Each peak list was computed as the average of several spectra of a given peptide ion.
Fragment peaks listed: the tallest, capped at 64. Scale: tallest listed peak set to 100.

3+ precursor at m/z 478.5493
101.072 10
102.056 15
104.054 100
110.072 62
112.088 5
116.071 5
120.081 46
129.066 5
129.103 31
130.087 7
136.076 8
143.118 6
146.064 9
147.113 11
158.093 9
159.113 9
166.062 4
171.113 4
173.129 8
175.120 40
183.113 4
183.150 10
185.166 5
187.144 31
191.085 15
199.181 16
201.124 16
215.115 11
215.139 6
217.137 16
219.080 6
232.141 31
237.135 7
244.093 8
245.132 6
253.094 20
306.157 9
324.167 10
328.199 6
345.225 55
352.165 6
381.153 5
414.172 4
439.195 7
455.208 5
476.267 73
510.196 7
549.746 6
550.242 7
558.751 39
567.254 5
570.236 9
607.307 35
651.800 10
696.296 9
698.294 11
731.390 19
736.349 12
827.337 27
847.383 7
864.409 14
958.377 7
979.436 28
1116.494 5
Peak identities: 101.072 -> immonium Q | 102.056 -> immonium E | 104.054 -> immonium M | 110.072 -> immonium H | 112.088 -> immonium R-NH3 | 143.118 -> internal IG-CO | 158.093 -> y(1)-NH3 | 171.113 -> internal IG | 175.120 -> y(1) | 191.085 -> a(2) | 215.115 -> y(2)-NH3 | 217.137 -> internal MI-CO | 219.080 -> b(2) | 232.141 -> y(2) | 237.135 -> internal VH | 244.093 -> internal DQ | 245.132 -> internal MI | 253.094 -> internal HD | 306.157 -> internal SVH-H2O | 324.167 -> internal SVH | 328.199 -> y(3)-NH3 | 345.225 -> y(3) | 352.165 -> internal VHD | 381.153 -> internal HDQ | 414.172 -> b(7)++ | 439.195 -> internal SVHD | 455.208 -> b(4) | 476.267 -> y(4) | 510.196 -> internal HDQE | 549.746 -> y(9)-H2O++ | 550.242 -> y(9)-NH3++ | 558.751 -> y(9)++ | 570.236 -> b(5) | 607.307 -> y(5) | 651.800 -> y(11)++ | 698.294 -> b(6) | 736.349 -> y(6) | 827.337 -> b(7) | 847.383 -> y(7)-NH3 | 864.409 -> y(7) | 958.377 -> b(8) | 979.436 -> y(8) | 1116.494 -> y(9)
Top hit: MSVHDQEMMIGR
Match confidence: 99%
Modifications: none
Molecular formula: C57H96N18O19S3
Calculated monoisotopic mass: 1432.6261 Da
Share of listed intensity explained: 74%
Bond coverage: 11 of 11

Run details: Biological source: Escherichia coli. Which fragmentation method? HCD.